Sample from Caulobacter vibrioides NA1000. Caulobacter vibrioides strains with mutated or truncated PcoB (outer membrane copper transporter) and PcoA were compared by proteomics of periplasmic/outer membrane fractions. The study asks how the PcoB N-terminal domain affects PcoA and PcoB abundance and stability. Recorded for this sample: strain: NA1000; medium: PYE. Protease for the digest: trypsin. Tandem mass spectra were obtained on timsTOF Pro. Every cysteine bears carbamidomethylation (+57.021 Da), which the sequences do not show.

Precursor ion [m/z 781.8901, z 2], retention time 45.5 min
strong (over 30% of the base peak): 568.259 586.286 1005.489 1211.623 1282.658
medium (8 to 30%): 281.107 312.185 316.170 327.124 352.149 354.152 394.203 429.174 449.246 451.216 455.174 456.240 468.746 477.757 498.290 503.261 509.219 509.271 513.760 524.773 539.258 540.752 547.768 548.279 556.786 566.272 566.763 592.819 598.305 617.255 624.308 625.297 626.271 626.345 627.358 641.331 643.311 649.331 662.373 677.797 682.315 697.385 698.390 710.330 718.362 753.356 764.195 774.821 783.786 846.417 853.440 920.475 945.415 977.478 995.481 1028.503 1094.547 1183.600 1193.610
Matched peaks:
  352.15 y3
  451.22 y4
  586.29 b6
  625.30 b7-H2O
  626.27 b7-NH3
  643.31 b7
  710.33 y7
  853.44 b9
  920.48 y9
  977.48 y10
  1094.55 b12-H2O
  1193.61 b13-H2O
  1211.62 b13
  1282.66 b14
Shortlist:
  ISNDGVGPITSAVAFD | 85%
  something else | 15%
Backbone bonds with an ion: 6 of 15
Protein: DUF1131 domain-containing protein (CCNA_00058, A0A0H3C558)
Protein positions: 51-66
Observed mass: 1561.766 Da
Peptide ends: one end was not made by the enzyme
Residues whose order the peaks leave open: I1-V6, P8-I9, T10-A12, F15-D16